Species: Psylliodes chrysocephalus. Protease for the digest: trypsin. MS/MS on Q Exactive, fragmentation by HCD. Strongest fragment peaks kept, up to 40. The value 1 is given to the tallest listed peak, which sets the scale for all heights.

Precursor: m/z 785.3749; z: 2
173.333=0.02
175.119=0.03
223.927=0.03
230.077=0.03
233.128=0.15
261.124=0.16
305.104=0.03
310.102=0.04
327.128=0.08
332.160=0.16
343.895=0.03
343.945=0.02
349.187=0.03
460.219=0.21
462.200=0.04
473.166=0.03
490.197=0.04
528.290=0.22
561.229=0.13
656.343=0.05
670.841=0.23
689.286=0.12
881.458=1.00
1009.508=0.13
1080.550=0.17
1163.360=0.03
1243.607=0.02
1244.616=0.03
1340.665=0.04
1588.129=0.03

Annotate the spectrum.
y1 +R 175.12, y4 +PQQ 528.29, y5 +Q 656.34, y7 +PQ 881.46, y8 +Q 1009.51, y9 +A 1080.55, y10 +Y 1243.61, y11 +P 1340.67, y11^2+ 670.84, b2 +ND 230.08, b3 +P 327.13, b4 +Y 490.20, b5 +A 561.23, b6 +Q 689.29, b3-17 310.10, b4-17 473.17, a4 462.20, internal-PY-28 233.13, internal-PY 261.12, internal-PYA 332.16, internal-PYAQ 460.22, y10 13C 1244.62

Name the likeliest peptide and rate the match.
NDPYAQPQQPQQR
Certainty: firm
Lower-ranked matches: -

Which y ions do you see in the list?
y1, y4, y5, y7, y8, y9, y10 and y11.

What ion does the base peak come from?
The ion y7 accounts for m/z 881.458: the last 7 residues (PQQPQQR), charge 1+.

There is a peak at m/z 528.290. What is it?
The signal at m/z 528.290 corresponds to y4, namely the last 4 residues (PQQR), charge 1+.